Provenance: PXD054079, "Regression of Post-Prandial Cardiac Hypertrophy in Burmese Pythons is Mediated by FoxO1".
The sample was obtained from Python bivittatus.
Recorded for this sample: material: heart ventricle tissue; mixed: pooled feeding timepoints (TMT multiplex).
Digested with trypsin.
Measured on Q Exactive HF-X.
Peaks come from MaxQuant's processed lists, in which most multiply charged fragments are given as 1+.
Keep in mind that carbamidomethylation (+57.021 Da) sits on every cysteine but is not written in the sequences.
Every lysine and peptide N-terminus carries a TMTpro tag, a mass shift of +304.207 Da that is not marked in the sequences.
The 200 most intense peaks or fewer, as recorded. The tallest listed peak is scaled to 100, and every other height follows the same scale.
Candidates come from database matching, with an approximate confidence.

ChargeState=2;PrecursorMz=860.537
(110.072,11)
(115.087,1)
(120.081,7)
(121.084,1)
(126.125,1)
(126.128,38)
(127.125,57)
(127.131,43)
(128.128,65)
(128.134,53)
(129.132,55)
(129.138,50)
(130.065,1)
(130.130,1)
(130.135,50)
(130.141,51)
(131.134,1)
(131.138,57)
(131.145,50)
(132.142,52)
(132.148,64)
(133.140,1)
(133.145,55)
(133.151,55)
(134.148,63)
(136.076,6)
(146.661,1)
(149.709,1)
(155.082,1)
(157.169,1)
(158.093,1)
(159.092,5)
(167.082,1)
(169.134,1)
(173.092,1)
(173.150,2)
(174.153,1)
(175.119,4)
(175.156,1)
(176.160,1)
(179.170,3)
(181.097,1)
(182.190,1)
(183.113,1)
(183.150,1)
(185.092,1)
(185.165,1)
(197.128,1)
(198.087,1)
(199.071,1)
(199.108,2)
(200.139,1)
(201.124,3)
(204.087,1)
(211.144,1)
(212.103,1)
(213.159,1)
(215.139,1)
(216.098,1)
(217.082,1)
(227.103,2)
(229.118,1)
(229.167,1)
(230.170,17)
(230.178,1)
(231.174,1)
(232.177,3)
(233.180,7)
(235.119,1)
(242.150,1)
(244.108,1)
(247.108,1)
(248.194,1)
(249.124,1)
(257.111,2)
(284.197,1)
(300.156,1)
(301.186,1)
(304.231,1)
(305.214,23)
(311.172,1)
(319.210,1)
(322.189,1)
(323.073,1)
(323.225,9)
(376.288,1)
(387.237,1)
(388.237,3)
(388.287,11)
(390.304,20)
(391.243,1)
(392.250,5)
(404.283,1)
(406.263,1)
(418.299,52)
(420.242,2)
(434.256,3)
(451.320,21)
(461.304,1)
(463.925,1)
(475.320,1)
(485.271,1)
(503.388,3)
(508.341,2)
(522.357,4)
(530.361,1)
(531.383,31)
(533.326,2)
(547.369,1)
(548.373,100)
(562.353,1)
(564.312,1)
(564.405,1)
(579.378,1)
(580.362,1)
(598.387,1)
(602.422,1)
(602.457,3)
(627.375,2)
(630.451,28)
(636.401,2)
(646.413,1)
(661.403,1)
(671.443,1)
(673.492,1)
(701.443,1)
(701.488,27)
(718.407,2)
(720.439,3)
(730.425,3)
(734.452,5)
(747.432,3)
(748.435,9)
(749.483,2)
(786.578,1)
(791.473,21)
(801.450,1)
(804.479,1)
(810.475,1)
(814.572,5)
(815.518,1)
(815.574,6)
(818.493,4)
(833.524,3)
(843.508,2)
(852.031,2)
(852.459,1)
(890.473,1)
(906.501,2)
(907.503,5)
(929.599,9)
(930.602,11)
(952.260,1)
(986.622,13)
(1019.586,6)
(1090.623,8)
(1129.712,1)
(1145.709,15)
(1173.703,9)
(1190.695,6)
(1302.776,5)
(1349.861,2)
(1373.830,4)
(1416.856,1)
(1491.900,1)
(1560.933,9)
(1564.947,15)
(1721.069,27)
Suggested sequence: IIVAIDGWPK 0.99
Modified residues: only the fixed ones; Formula: C70[13C]14H136N14[15N]4O19; Bond coverage: 9 of 9; Protein: Exosome complex exonuclease RRP44 (DIS3, A0A9F2QBS0); Location: 280-289; Taxon: Python bivittatus; Measured neutral mass: 1719.059 Da
Peak assignments: 126.125 reporter, 126.128 reporter, 127.125 reporter, 127.131 reporter, 128.128 reporter, 128.134 reporter, 129.132 reporter, 129.138 reporter, 130.130 reporter, 130.135 reporter, 130.141 reporter, 131.134 reporter, 131.138 reporter, 131.145 reporter, 132.142 reporter, 132.148 reporter, 133.140 reporter, 133.145 reporter, 133.151 reporter, 134.148 reporter, 159.092 imm W, 185.165 internal IV-CO, 201.124 internal ID-CO, 213.159 internal IV, 229.118 internal ID, 244.108 internal GW, 284.197 internal IVA, 300.156 internal AID, 305.214 whole tag, 390.304 a(1), 418.299 b(1), 451.320 y(1), 503.388 a(2), 530.361 y(2)-H2O, 531.383 b(2), 548.373 y(2), 602.457 a(3), 630.451 b(3), 673.492 a(4), 701.488 b(4), 734.452 y(3), 786.578 a(5), 791.473 y(4), 814.572 b(5), 852.031 prec-NH3^2, 906.501 y(5), 929.599 b(6), 986.622 b(7), 1019.586 y(6), 1090.623 y(7), 1302.776 y(9)